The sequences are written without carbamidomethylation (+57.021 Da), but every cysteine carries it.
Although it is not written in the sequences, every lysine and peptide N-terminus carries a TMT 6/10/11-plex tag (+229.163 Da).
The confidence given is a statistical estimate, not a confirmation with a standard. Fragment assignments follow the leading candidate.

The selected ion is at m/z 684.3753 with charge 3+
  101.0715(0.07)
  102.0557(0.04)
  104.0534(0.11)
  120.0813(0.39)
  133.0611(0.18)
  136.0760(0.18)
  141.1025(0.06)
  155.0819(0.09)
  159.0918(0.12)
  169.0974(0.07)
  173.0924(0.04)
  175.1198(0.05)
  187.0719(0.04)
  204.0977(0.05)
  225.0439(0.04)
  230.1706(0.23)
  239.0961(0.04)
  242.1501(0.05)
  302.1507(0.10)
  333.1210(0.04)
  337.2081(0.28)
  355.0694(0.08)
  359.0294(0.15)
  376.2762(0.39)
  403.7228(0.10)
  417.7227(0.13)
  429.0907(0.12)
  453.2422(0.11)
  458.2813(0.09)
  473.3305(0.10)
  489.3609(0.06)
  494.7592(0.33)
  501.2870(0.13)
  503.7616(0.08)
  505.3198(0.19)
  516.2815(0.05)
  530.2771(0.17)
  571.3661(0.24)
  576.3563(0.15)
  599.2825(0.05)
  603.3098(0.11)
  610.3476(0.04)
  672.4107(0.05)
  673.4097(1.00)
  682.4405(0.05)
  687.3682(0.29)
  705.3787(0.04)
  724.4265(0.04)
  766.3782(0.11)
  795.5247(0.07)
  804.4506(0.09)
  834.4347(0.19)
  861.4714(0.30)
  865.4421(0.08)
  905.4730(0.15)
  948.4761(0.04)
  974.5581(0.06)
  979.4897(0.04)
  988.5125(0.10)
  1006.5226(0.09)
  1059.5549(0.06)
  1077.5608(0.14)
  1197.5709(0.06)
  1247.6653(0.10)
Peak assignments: 376.2762 is y1; 505.3198 is y2; 576.3563 is y3; 673.4097 is y4; 337.2081 is y4^2; 804.4506 is y5; 861.4714 is y6; 974.5581 is y7; 501.2870 is b3; 687.3682 is b4; 834.4347 is b5; 905.4730 is b6; 1006.5226 is b7; 1077.5608 is b8; 1247.6653 is b10; 988.5125 is b7-H2O; 1059.5549 is b8-H2O; 141.1025 is internal PA-CO; 155.0819 is internal AT-H2O; 169.0974 is internal PA; 173.0924 is internal AT; 242.1501 is internal AIG; 102.0557 is imm(E); 104.0534 is imm(M); 120.0813 is imm(F); 159.0918 is imm(W); 230.1706 is tag ion
Proposed peptides:
1. GVDWFATAIGMPAEK - 99%
Modifications: only the fixed ones
Precursor mass error: +3.8 ppm
Intensity explained: 59%
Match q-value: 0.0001
Precursor neutral mass: 2050.104 Da
Residues whose order the peaks leave open: G1-D3

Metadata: Sample from Rattus norvegicus. Experimental condition: material: adenohypophysis; multiplexed conditions: negative control and GnRH (gonadorelin) treated. Protein digestion was performed with trypsin. Measured on Q Exactive HF (HCD).